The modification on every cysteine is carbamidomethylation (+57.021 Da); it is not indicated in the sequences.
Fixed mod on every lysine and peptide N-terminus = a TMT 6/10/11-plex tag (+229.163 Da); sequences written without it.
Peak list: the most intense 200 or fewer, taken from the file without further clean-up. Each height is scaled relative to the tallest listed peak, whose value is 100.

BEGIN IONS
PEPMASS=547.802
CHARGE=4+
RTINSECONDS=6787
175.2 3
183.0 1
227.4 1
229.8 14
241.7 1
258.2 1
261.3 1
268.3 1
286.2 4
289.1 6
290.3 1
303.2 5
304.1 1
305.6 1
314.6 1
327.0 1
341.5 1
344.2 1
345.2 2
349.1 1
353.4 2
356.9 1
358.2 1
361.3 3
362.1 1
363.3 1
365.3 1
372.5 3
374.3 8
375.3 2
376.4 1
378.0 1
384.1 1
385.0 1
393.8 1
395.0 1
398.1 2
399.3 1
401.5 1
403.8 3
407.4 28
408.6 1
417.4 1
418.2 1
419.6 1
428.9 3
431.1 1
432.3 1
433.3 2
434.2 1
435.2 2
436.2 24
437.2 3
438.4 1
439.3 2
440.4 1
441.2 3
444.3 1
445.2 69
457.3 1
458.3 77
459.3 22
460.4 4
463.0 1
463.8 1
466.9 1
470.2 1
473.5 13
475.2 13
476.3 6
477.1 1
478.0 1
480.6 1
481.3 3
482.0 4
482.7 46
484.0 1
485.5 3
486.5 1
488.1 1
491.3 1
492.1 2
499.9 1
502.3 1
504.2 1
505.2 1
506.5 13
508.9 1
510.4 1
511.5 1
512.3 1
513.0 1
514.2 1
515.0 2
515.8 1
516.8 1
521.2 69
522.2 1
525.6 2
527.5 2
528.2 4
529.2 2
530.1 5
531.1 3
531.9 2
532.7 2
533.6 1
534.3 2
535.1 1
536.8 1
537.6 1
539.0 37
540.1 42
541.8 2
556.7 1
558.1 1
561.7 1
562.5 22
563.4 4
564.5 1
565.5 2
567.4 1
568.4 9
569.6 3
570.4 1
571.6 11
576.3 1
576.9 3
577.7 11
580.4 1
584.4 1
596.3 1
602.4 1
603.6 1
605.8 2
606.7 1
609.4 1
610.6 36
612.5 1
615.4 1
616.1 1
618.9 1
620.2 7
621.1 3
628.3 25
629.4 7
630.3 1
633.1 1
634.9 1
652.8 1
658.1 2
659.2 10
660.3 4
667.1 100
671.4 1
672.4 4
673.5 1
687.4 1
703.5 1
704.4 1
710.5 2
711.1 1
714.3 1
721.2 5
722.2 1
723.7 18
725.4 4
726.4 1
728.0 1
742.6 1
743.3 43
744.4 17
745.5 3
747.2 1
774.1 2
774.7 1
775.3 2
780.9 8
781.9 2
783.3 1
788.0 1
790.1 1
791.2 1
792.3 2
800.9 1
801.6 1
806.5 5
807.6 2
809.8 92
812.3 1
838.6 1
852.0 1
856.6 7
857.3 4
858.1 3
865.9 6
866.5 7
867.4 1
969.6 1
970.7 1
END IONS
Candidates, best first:
- DHQDRPLQLLDGLPWR (prob. 99%)
Molecular formula: C95[13C]4H155N28[15N]O27; Monoisotopic mass: 2187.1752 Da; Cleavages seen: 8 of 15; Precursor neutral mass: 2187.179 Da; Residues the ladder does not order: D1-Q8
Marked peaks:
175.2 → y1 +R
361.3 → y2 +W
458.3 → y3 +P
229.8 → y3^2
571.6 → y4 +L
628.3 → y5 +G
743.3 → y6 +D
856.6 → y7 +L
485.5 → y8^2 +L
407.4 → b8^3
667.1 → b9^2 +L
445.2 → b9^3
809.8 → b12^2 +LDG
540.1 → b12^3
577.7 → b13^3 +L
723.7 → b10^2 or y12-18^2
362.1 → y2 M+1
459.3 → y3 M+1
629.4 → y5 M+1
744.4 → y6 M+1

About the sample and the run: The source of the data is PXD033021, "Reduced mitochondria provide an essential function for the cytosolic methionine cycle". Organism(s): Paratrimastix pyriformis. Experimental condition: material: cells; tmt channels: differential centrifugation subcellular fractions (LOPIT). Peptides were produced with trypsin as the protease. Spectra were recorded on Orbitrap Fusion using CID fragmentation. The fragment scans are low resolution (about ±0.5 m/z).